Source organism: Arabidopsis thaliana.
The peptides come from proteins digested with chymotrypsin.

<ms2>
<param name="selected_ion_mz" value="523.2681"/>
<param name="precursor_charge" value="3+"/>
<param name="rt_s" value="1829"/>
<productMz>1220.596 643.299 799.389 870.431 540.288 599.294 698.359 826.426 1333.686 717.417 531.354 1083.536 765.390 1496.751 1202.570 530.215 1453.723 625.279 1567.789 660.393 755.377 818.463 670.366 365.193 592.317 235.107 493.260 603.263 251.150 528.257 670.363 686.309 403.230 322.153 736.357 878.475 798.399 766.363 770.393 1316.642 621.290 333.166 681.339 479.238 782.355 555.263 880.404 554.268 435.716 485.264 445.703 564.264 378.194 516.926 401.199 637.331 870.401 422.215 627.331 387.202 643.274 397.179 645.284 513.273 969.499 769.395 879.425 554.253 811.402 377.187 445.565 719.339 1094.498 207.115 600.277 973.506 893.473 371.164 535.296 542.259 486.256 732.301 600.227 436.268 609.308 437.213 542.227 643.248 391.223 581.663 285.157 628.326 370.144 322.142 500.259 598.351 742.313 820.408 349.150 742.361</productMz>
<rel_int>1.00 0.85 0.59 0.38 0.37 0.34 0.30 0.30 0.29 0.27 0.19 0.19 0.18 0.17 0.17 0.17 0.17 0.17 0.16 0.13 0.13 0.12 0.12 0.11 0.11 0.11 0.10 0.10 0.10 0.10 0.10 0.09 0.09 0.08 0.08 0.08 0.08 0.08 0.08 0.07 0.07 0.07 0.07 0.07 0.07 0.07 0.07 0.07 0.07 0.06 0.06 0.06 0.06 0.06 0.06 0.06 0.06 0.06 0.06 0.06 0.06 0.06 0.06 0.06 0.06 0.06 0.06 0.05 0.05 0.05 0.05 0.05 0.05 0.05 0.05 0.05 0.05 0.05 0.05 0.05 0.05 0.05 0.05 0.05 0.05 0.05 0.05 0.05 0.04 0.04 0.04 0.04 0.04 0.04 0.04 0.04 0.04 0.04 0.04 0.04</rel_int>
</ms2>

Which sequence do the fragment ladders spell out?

Precursor m/z 523.2681, charge 3+, neutral mass 1566.782 Da.

y ions in order from the C-terminus, measured from water plus a proton (19.018):
y? 403.230: +384.212 = an unassigned stretch
y? 540.288: +137.058 = H
y? 643.299: +103.011 = C
y? 742.361: +99.062 = V
y? 799.389: +57.028 = G
y? 870.431: +71.042 = A
y? 969.499: +99.068 = V
y? 1083.536: +114.037 = N
y? 1220.596: +137.060 = H
y? 1333.686: +113.090 = L/I
y? 1496.751: +163.065 = Y
Intact peptide (MH+) less the final y ion: 71.04 = A

b series, read from the N-terminus, beginning at a proton (1.007):
b2 235.107: +234.100 = maybe A + Y, or F + S, or H + P; order not shown
b? 599.294: +364.187 = an unassigned stretch
b? 698.359: +99.065 = V
b? 769.395: +71.036 = A
b? 826.426: +57.031 = G

Together the steps give AYLHNVAGVCH[384.212], with each open stretch written as its mass. I and L are not distinguished.

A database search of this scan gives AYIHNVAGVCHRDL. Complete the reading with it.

RDL weighs 384.212, for the gap of 384.212.
The peptide's calculated mass is 1566.773 Da.

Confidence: 99%
Matched peaks:
a2+: 207.12
b2+: 235.11
int IH: 251.15
int NVA: 285.16
y5++: 322.15
int IHN: 365.19
int CHR: 397.18
y3+: 403.23
int HNVA: 422.22
y8++: 435.72
int YIHN: 528.26
y4+: 540.29
b5+: 599.29
y5+: 643.30
a6+: 670.37
b6-NH3+: 681.34
b6+: 698.36
y6+: 742.36
b7+: 769.40
y7-NH3+: 782.36
y7+: 799.39
b8+: 826.43
y8+: 870.43
y9+: 969.50
y10+: 1083.54
y11-H2O+: 1202.57
y11+: 1220.60
y12-NH3+: 1316.64
y12+: 1333.69
y13+: 1496.75
parent+: 1567.79